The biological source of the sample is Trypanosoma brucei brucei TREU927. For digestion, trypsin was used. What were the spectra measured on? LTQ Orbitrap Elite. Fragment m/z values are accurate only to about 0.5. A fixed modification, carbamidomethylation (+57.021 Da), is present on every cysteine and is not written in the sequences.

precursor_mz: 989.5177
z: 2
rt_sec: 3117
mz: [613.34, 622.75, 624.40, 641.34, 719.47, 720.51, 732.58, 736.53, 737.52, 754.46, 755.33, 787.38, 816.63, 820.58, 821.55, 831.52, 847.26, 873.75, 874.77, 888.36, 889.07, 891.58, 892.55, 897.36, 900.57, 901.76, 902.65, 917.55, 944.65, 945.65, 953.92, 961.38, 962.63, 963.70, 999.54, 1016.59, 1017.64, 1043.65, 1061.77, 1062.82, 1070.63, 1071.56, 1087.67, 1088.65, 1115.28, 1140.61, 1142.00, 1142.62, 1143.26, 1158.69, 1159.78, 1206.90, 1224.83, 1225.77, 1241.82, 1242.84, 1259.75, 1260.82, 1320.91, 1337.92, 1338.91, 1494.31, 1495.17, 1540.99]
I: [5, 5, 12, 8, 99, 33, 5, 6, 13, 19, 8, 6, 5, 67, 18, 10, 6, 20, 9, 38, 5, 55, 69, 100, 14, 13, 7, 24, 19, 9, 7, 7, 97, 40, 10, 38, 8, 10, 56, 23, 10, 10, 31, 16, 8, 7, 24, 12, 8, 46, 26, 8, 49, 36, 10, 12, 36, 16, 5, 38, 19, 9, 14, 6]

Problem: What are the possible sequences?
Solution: ANPSDGVLYVAATPLAYQK - 99%

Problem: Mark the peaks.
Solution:
y6+	719.47
y7+	820.58
y8+	891.58
y9+	962.63
y10+	1061.77
y11+	1224.83
y12+	1337.92
y17++	897.36
b7+	641.34
b8+	754.46
b9+	917.55
b10+	1016.59
b11+	1087.67
b12+	1158.69
b13+	1259.75
b16+	1540.99
y9-H2O+	944.65
y10-H2O+	1043.65
y12-NH3+	1320.91
b7-NH3+	624.40
b8-H2O+	736.53
b8-NH3+	737.52
b9-NH3+	900.57
b10-NH3+	999.54
b11-NH3+	1070.63
b12-H2O+	1140.61
b13-H2O+	1241.82
a7+	613.34
y6+ iso1	720.51
b8+ iso1	755.33
y7+ iso1	821.55
y9+ iso1	963.70
b10+ iso1	1017.64
y10+ iso1	1062.82
b11+ iso1	1088.65
b12+ iso1	1159.78
y11+ iso1	1225.77
b13+ iso1	1260.82
y12+ iso1	1338.91

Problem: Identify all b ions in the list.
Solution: b7, b8, b9, b10, b11, b12, b13 and b16.

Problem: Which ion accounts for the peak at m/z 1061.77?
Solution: The ion y10+ accounts for m/z 1061.77: the last 10 residues (VAATPLAYQK), charge 1+.